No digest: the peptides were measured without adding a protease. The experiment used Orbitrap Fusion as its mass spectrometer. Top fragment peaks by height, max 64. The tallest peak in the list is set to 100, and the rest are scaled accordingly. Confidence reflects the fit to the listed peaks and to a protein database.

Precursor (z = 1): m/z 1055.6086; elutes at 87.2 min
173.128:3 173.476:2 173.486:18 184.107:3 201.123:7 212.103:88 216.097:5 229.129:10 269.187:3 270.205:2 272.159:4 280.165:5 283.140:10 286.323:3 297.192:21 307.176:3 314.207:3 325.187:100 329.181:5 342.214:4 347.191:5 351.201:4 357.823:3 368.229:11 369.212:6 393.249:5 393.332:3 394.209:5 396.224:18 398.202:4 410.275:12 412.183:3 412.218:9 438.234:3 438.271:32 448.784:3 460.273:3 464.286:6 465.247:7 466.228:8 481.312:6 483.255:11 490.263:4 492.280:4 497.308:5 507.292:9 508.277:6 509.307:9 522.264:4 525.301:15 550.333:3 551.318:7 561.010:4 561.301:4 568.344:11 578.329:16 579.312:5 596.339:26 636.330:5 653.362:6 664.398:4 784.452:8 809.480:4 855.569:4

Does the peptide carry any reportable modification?
No, nothing to report.

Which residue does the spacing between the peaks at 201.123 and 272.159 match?
Here the gap is 71.036, a match for alanine (A) with its residue mass of 71.037.

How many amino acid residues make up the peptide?
Number of residues: 10.

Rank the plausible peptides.
1. SLAPNIISQL	98%

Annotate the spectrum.
347.191 y3; 460.273 y4; 784.452 y7; 201.123 b2; 272.159 b3; 369.212 b4; 483.255 b5; 596.339 b6; 329.181 y3-H2O; 465.247 b5-H2O; 466.228 b5-NH3; 578.329 b6-H2O; 579.312 b6-NH3; 173.128 a2; 568.344 a6

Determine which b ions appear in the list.
b2, b3, b4, b5 and b6.

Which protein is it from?
Peroxiredoxin-5, mitochondrial (PRDX5, P30044), residues 205 to 214.

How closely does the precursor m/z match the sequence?
Calculated m/z: 1055.6095; error: -0.9 ppm.